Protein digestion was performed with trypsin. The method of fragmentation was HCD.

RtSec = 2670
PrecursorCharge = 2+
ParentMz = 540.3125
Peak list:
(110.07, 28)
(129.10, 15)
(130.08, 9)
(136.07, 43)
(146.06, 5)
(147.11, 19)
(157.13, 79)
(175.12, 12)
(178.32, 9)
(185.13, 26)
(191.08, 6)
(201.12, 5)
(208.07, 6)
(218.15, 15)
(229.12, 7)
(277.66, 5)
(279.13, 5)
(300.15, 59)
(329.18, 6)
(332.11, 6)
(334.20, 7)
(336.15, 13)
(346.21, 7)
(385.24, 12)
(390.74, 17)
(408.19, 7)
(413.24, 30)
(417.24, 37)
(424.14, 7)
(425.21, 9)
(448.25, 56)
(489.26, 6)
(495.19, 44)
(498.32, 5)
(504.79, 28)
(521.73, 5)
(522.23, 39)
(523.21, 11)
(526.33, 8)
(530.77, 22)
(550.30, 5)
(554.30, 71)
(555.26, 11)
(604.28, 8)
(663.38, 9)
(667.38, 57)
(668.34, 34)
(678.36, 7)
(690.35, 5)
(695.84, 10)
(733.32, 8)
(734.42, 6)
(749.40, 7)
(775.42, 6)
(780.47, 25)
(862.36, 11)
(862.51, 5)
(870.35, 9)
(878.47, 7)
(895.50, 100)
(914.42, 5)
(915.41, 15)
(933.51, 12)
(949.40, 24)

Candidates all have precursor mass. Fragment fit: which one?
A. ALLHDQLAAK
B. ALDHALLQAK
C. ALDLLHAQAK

Pick C, ALDLLHAQAK. Series b and y, matched ions: 9 for A, 12 for B and 20 for C.

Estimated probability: 0.99
Assigned peaks: 147.11 y1+, 218.15 y2+, 346.21 y3+, 417.24 y4+, 554.30 y5+, 277.66 y5++, 667.38 y6+, 334.20 y6++, 780.47 y7+, 390.74 y7++, 895.50 y8+, 448.25 y8++, 504.79 y9++, 185.13 b2+, 300.15 b3+, 413.24 b4+, 526.33 b5+, 663.38 b6+, 734.42 b7+, 933.51 b9+, 129.10 y1-H2O+, 130.08 y1-NH3+, 201.12 y2-NH3+, 329.18 y3-NH3+, 878.47 y8-NH3+, 157.13 a2+, 385.24 a4+, 498.32 a5+, 229.12 LD internal, 110.07 immonium H